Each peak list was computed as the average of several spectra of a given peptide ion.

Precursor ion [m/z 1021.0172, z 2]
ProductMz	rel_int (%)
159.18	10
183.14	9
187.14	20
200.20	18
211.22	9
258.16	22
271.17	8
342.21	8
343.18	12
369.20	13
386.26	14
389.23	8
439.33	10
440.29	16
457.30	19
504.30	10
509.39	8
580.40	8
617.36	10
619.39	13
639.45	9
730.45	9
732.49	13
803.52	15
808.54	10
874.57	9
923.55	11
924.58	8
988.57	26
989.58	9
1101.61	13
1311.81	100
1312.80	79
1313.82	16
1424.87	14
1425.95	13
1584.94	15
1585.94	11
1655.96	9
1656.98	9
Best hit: DAAQAC[Carbamidomethyl]LPLINAALDDIEK
P(correct): 0.99
PTMs: carbamidomethylation on C6 | Formula: C87H145N23O31S | Theoretical neutral mass: 2040.0198 Da | Explained intensity: 82% | Bonds covered: 14 of 18 | Order not shown by the fragments: D1-A2, P8-L9, I17-K19
Labelled peaks:
| m/z | ion |
|---|---|
| 159.18 | a(2) |
| 187.14 | b(2) |
| 258.16 | b(3) |
| 369.20 | b(4)-NH3 |
| 386.26 | b(4) |
| 389.23 | y(3) |
| 439.33 | b(5)-H2O |
| 440.29 | b(5)-NH3 |
| 457.30 | b(5) |
| 504.30 | y(4) |
| 617.36 | b(6) |
| 619.39 | y(5) |
| 730.45 | b(7) |
| 732.49 | y(6) |
| 803.52 | y(7) |
| 874.57 | y(8) |
| 923.55 | b(9)-NH3 |
| 924.58 | b(9)-NH3 M+1 |
| 988.57 | y(9) |
| 989.58 | y(9) M+1 |
| 1101.61 | y(10) |
| 1311.81 | y(12) |
| 1312.80 | y(12) M+1 |
| 1424.87 | y(13) |
| 1425.95 | y(13) M+1 |
| 1584.94 | y(14) |
| 1585.94 | y(14) M+1 |
| 1655.96 | y(15) |
| 1656.98 | y(15) M+1 |

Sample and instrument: The sample material stems from Zea mays. Acquired with HCD fragmentation. Fragments were measured at unit resolution, so match them within 0.5 m/z.